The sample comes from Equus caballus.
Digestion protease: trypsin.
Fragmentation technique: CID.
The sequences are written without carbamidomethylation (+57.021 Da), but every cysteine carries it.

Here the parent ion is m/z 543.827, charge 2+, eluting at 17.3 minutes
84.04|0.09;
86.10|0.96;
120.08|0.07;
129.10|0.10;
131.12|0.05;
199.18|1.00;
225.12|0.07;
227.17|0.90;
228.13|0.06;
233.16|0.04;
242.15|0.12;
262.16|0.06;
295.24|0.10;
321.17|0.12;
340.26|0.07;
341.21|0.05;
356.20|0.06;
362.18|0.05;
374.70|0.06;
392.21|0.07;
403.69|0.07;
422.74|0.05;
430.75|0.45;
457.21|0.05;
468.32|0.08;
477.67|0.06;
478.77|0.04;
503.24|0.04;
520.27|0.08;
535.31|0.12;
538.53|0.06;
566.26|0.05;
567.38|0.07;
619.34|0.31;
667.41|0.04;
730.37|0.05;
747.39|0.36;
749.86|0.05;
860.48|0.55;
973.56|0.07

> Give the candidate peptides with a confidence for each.
LLLQVQASSK
Probability: 0.99

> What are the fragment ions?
{"321.17": "y3 +SSK", "392.21": "y4 +A", "520.27": "y5 +Q", "619.34": "y6 +V", "747.39": "y7 +Q", "860.48": "y8 +L", "430.75": "y8 2+", "973.56": "y9 +L", "227.17": "b2 +LL", "340.26": "b3 +L", "468.32": "b4 +Q", "567.38": "b5 +V", "129.10": "y1-H2O", "503.24": "y5-NH3", "730.37": "y7-NH3", "478.77": "y9-NH3 2+", "199.18": "a2", "535.31": "parent-NH3 2+", "228.13": "QV internal", "84.04": "Q-NH3 immonium", "86.10": "L/I immonium"}

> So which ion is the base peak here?
The signal at m/z 199.18 is annotated a2: the first 2 residues (LL), charge 1+, minus CO.

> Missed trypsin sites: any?
Missed sites: 0.